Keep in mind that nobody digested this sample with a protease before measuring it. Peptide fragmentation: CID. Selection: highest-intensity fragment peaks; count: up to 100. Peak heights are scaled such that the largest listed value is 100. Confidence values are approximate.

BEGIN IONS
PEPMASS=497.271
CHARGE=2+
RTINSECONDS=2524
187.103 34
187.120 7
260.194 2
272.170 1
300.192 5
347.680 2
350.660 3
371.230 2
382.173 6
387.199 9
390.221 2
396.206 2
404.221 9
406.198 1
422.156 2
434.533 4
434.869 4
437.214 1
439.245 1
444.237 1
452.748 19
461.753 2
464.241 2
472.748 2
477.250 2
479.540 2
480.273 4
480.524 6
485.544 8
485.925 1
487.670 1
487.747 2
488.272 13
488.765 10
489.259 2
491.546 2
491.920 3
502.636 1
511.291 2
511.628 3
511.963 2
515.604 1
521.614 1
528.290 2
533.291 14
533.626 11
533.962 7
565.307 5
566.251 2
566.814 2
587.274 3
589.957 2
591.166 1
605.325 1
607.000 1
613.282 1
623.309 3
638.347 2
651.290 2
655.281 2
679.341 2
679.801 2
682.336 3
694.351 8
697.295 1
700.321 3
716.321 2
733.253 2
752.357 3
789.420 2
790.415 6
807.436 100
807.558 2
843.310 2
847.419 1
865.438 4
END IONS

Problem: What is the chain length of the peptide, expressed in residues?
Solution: Peptide length = 9 residues.

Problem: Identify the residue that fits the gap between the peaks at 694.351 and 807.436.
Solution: They sit 113.085 apart, and that matches leucine or isoleucine (L/I) (residue mass 113.084).

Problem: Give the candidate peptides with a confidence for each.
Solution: KLEGHELPA
Confidence: 99%

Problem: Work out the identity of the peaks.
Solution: 300.192 is y3 | 347.680 is b6^2 | 371.230 is b3 | 404.221 is b7^2 | 437.214 is int. LEGH | 444.237 is b8-NH3^2 | 452.748 is b8^2 | 488.272 is precursor-H2O^2 | 488.765 is precursor-NH3^2 | 565.307 is b5 | 623.309 is y6 | 694.351 is b6 | 752.357 is y7 | 789.420 is b7-H2O | 790.415 is b7-NH3 | 807.436 is b7 | 847.419 is y8-H2O | 865.438 is y8